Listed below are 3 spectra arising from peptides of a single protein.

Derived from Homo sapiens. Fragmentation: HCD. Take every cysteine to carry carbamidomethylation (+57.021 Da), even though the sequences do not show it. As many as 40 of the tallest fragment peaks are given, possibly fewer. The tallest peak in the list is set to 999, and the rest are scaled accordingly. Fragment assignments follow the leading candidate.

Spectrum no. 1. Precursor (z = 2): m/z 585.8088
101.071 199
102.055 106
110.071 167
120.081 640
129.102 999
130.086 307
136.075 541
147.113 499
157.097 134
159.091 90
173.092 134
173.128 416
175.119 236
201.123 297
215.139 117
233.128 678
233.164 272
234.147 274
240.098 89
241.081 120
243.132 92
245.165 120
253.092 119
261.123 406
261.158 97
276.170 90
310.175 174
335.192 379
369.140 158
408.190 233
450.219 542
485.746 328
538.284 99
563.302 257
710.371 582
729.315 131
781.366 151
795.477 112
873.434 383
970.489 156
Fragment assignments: 147.113 is y(1), 234.147 is y(2), 335.192 is y(3), 450.219 is y(4), 563.302 is y(5), 710.371 is y(6), 873.434 is y(7), 970.489 is y(8), 485.746 is y(8)^2+, 201.123 is b(2), 129.102 is y(1)-18, 130.086 is y(1)-17, 173.128 is a(2), 233.128 is PY-28 internal, 233.164 is FI-28 internal, 261.123 is PY internal, 261.158 is FI internal, 408.190 is PYF internal, 120.081 is Imm-F, 136.075 is Imm-Y
Best match: ISPYFIN[+0.9840]TSK, highly likely, 90%

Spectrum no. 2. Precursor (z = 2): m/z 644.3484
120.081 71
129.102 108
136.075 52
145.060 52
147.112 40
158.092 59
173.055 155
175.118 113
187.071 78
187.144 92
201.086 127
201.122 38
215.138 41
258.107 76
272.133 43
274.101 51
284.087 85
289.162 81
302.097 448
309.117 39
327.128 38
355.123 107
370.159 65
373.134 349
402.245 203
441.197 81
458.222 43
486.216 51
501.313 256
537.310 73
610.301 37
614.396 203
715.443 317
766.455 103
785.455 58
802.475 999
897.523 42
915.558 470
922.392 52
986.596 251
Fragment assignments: 175.118 is y(1), 289.162 is y(2), 402.245 is y(3), 501.313 is y(4), 614.396 is y(5), 715.443 is y(6), 802.475 is y(7), 915.558 is y(8), 986.596 is y(9), 173.055 is b(2), 302.097 is b(3), 373.134 is b(4), 486.216 is b(5), 158.092 is y(1)-17, 272.133 is y(2)-17, 785.455 is y(7)-17, 284.087 is b(3)-18, 355.123 is b(4)-18, 145.060 is a(2), 274.101 is a(3), 458.222 is a(5), 187.071 is GE internal, 187.144 is TL-28 internal, 201.086 is EA internal, 201.122 is LS internal, 215.138 is TL internal, 258.107 is GEA internal
Best match: DGEALSTLVLNR, almost certain, 99%

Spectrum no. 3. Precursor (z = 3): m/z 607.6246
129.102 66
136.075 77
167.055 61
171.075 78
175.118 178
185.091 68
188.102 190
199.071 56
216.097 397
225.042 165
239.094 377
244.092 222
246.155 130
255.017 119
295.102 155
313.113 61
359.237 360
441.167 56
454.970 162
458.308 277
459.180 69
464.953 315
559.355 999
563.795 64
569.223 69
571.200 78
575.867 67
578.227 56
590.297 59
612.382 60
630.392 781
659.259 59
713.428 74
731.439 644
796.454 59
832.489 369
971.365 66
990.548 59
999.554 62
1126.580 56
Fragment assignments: 175.118 is y(1), 246.155 is y(2), 359.237 is y(3), 458.308 is y(4), 559.355 is y(5), 630.392 is y(6), 731.439 is y(7), 832.489 is y(8), 990.548 is y(10), 216.097 is b(2), 459.180 is b(4), 659.259 is b(6), 612.382 is y(6)-18, 713.428 is y(7)-18, 199.071 is b(2)-17, 313.113 is b(3)-17, 441.167 is b(4)-18, 571.200 is b(5)-17, 971.365 is b(10)-18, 188.102 is a(2), 244.092 is NE internal
Best match: NTNEEAGDGTTTATVLAR, almost certain, 99%

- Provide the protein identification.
  60 kDa heat shock protein, mitochondrial (HSPD1, P10809).

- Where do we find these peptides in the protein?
  NTNEEAGDGTTTATVLAR (104-121), ISPYFINTSK (224-233), DGEALSTLVLNR (279-290).

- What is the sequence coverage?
  The covered part amounts to 40 of 573 residues (7%).